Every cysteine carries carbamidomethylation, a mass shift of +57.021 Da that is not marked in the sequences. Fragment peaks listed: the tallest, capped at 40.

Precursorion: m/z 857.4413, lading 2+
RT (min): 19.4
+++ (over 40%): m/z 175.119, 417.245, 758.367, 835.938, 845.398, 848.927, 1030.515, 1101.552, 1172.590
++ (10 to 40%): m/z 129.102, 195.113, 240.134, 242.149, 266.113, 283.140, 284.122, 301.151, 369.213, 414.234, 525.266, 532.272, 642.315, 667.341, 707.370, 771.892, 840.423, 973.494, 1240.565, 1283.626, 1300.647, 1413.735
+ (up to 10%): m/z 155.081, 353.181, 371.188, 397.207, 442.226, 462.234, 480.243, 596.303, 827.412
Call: (carb)-KELQAAGKSPEDLER (99%)
Mass error: -0.7 ppm
Backbone bonds with an ion: 12 of 14
Protein: Glucose-6-phosphate isomerase (GPI, P06744)
Location: 447-461
Organism: Homo sapiens
Observed mass: 1712.868 Da
Identified fragments: 175.119 -> y1 +R, 417.245 -> y3 +LE, 532.272 -> y4 +D, 758.367 -> y6 +PE, 845.398 -> y7 +S, 973.494 -> y8 +K, 1030.515 -> y9 +G, 1101.552 -> y10 +A, 1172.590 -> y11 +A, 1300.647 -> y12 +Q, 1413.735 -> y13 +L, 707.370 -> y13 2+, 771.892 -> y14 2+ +E, 301.151 -> b2 +(carb)-KE, 414.234 -> b3 +L, 1283.626 -> y12-NH3, 642.315 -> y12-NH3 2+, 283.140 -> b2-H2O, 284.122 -> b2-NH3, 397.207 -> b3-NH3, 525.266 -> b4-NH3, 596.303 -> b5-NH3, 667.341 -> b6-NH3, 848.927 -> precursor-NH3 2+, 242.149 -> internal-LQ, 442.226 -> internal-ELQA

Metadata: The material is from Homo sapiens. Conditions of this sample: material: lung tissue; clinical group: lung squamous cell carcinoma tumor; method: label-free LC-MS/MS, Q Exactive, basic reversed-phase fractionation; fraction: bRPLC fraction 12. Proteolysis: trypsin. Fragmentation used: HCD.